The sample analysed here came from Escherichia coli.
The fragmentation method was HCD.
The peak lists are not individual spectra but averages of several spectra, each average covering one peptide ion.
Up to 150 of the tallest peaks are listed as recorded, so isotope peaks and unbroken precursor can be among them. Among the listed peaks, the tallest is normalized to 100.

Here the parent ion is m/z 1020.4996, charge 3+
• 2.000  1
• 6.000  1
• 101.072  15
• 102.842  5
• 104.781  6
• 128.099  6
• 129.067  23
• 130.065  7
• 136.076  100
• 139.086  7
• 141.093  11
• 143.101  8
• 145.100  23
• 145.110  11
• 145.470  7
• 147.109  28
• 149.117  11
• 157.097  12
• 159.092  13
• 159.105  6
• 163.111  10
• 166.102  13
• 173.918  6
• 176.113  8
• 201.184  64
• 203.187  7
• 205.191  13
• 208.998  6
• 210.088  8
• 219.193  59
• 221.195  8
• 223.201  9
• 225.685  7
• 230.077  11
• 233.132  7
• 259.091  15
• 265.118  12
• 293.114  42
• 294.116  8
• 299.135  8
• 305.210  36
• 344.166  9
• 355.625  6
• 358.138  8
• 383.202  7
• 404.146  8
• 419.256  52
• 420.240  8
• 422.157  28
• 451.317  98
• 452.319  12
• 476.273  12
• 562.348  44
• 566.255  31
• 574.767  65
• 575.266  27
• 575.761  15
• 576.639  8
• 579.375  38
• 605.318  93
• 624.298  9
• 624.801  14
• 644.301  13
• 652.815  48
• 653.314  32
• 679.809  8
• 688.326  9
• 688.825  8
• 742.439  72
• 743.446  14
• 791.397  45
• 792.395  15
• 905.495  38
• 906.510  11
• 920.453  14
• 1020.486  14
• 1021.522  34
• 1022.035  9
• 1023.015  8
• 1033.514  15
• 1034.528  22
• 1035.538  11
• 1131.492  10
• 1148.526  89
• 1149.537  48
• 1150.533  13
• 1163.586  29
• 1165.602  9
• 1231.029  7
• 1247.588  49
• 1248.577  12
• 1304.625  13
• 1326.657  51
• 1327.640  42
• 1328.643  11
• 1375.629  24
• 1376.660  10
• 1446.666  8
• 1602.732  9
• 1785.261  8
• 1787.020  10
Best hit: (itraq8)-NGEWQNDVGAASSIYEEYYQK(itraq8), probability 99%
Calculated mass: 3058.4770 Da; Matched intensity: 63%; Backbone bonds with an ion: 17 of 20; Protein match: Spermidine/putrescine-binding periplasmic protein (potD, P0AFK9); Residues: 323-343; Residues the ladder does not order: Q5-N6, S12-I14
Peak assignments:
- y(1) +K(itraq8), 451.317
- y(2) +Q, 579.375
- y(3) +Y, 742.439
- y(4) +Y, 905.495
- y(5) +E, 1034.528
- y(6) +E, 1163.586
- y(7) +Y, 1326.657
- b(1) +(itraq8)-N, 419.256
- b(2) +G, 476.273
- b(3) +E, 605.318
- b(4) +W, 791.397
- b(6) +QN, 1033.514
- b(7) +D, 1148.526
- b(8) +V, 1247.588
- b(9) +G, 1304.625
- b(10) +A, 1375.629
- b(11) +A, 1446.666
- y(2)-NH3, 562.348
- b(7)-NH3, 1131.492
- b(13)-H2O, 1602.732
- p+++, 1020.486
- internal GA, 129.067
- internal VG, 157.097
- internal ND, 230.077
- internal EE, 259.091
- internal YE-CO, 265.118
- internal YE, 293.114
- internal QND, 358.138
- internal YEE-H2O, 404.146
- internal YEE, 422.157
- immonium Q, 101.072
- immonium Y, 136.076
- immonium W, 159.092
- whole tag, 305.210
- internal YE isotope, 294.116
- y(1) isotope, 452.319
- y(3) isotope, 743.446
- b(4) isotope, 792.395
- y(4) isotope, 906.510
- y(5) isotope, 1035.538
- b(7) isotope, 1149.537
- b(7) 2nd isotope, 1150.533
- b(8) isotope, 1248.577
- y(7) isotope, 1327.640
- y(7) 2nd isotope, 1328.643